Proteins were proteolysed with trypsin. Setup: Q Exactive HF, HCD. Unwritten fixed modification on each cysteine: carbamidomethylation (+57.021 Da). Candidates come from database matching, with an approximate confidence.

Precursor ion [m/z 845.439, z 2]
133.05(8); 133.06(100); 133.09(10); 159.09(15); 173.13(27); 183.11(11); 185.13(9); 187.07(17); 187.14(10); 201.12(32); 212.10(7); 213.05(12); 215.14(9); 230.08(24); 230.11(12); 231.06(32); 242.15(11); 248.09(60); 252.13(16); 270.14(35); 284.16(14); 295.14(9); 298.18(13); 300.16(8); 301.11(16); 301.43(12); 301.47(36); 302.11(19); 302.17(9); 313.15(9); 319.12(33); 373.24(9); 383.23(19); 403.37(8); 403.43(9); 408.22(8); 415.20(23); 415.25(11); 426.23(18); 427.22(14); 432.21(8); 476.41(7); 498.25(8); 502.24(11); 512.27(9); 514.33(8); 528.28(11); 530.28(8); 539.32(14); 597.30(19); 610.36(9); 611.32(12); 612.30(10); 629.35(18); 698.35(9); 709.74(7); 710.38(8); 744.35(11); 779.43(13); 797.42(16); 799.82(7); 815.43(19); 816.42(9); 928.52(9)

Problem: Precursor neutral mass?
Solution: The calculation (m/z − 1.00728) × 2 returns 1688.863 Da.

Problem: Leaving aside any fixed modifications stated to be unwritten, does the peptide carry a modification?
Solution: No modifications to list.

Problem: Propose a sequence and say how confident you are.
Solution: VTSILDWIQTTIADN - confident

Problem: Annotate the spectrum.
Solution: 133.06 -> y1; 248.09 -> y2; 319.12 -> y3; 432.21 -> y4; 201.12 -> b2; 514.33 -> b5; 629.35 -> b6; 815.43 -> b7; 928.52 -> b8; 230.08 -> y2-H2O; 231.06 -> y2-NH3; 301.11 -> y3-H2O; 744.35 -> y7-H2O; 183.11 -> b2-H2O; 270.14 -> b3-H2O; 383.23 -> b4-H2O; 797.42 -> b7-H2O; 173.13 -> a2; 185.13 -> int IA; 187.07 -> int AD; 187.14 -> int TI-CO; 212.10 -> int QT-H2O; 215.14 -> int TI; 230.11 -> int QT; 242.15 -> int IQ; 284.16 -> int TSI-H2O; 300.16 -> int IAD; 302.11 -> int DW; 302.17 -> int TSI; 415.20 -> int LDW; 415.25 -> int TSIL; 528.28 -> int ILDW; 159.09 -> immonium W

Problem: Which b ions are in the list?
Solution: b2, b5, b6, b7 and b8.